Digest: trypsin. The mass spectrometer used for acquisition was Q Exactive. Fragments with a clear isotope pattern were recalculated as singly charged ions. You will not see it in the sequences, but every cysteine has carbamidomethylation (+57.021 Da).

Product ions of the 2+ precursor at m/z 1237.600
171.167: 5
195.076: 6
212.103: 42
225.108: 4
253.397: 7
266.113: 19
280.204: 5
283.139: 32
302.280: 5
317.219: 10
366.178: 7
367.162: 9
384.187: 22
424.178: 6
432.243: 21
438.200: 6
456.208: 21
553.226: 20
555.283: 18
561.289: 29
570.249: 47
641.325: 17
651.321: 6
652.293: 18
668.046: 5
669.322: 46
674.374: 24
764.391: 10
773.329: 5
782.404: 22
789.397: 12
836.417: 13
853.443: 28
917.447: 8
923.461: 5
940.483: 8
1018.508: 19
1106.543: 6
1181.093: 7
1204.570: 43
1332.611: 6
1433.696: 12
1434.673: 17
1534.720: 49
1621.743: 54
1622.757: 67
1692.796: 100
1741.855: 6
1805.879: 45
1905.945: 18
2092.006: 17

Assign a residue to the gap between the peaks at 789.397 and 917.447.
The observed gap, 128.050, agrees with the residue mass of glutamine (Q), 128.059.

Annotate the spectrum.
1692.796	y16
1622.757	y15 isotope
1621.743	y15
1534.720	y14
570.249	b6
669.322	b7
1805.879	y17
1204.570	y11
212.103	b2
283.139	b3
561.289	y5
853.443	b9
674.374	y6
384.187	b4
782.404	b8
432.243	y4
456.208	int. PATGE
553.226	b6-NH3
266.113	b3-NH3
1018.508	y9
652.293	b7-NH3
641.325	a7
836.417	b9-NH3
1433.696	y13
789.397	y7
317.219	y3
764.391	b8-H2O
367.162	b4-NH3
917.447	y8
940.483	b10
366.178	b4-H2O
424.178	b5-NH3
1332.611	y12
651.321	b7-H2O
195.076	b2-NH3
923.461	b10-NH3

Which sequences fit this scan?
- NPATGEVLASTTQGETQDIEDAVK - firm